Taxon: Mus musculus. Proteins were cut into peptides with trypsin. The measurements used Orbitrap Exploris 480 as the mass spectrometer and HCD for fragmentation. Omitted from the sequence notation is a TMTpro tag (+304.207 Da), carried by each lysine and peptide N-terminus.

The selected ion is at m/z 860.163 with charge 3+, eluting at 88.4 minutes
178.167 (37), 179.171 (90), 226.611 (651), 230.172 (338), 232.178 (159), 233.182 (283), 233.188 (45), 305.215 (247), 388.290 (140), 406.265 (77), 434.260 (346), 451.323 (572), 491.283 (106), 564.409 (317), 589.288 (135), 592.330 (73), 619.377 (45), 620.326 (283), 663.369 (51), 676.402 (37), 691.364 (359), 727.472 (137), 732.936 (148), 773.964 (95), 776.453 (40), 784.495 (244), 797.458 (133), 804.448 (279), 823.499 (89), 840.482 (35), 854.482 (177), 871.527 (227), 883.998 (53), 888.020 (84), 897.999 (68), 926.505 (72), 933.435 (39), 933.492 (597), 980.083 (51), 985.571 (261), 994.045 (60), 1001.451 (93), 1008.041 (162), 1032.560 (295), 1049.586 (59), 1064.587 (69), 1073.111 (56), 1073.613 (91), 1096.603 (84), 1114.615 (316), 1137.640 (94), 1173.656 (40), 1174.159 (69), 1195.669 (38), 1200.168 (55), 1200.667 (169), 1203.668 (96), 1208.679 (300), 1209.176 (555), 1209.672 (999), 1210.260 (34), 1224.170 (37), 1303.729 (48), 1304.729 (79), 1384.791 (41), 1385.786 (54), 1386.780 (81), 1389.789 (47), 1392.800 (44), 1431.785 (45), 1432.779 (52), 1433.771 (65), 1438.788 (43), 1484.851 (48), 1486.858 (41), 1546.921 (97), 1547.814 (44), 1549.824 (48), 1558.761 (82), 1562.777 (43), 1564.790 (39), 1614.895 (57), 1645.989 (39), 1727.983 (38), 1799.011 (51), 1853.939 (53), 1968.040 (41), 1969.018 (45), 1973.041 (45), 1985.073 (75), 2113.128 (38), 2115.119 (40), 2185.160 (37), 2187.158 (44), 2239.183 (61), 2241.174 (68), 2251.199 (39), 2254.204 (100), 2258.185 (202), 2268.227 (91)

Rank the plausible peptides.
EGEALEVKENSGYLK - near certain

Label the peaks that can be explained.
cleaved tag at 305.215, a1 at 406.265, b1 at 434.260, y1 at 451.323, b2 at 491.283, y2 at 564.409, a3 at 592.330, b3 at 620.326, a4 at 663.369, int. KEN at 676.402, b4 at 691.364, y3 at 727.472, b8++ at 732.936, y8++ at 773.964, a5 at 776.453, y4 at 784.495, b9++ at 797.458, b5 at 804.448, y9++ at 823.499, b10++ at 854.482, y5 at 871.527, y10++ at 888.020, b11++ at 897.999, b12++ at 926.505, b6 at 933.492, y12++ at 980.083, y6 at 985.571, b13++ at 1008.041, b7 at 1032.560, b14++ at 1064.587, y14++ at 1073.111, y14++ 13C at 1073.613, y7-H2O at 1096.603, y7 at 1114.615, y8 at 1546.921, y9 at 1645.989

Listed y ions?
y1, y2, y3, y4, y5, y6, y7, y8, y9, y10, y12 and y14.

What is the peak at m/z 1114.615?
Identity of m/z 1114.615: y7 - the last 7 residues (ENSGYLK), charge 1+.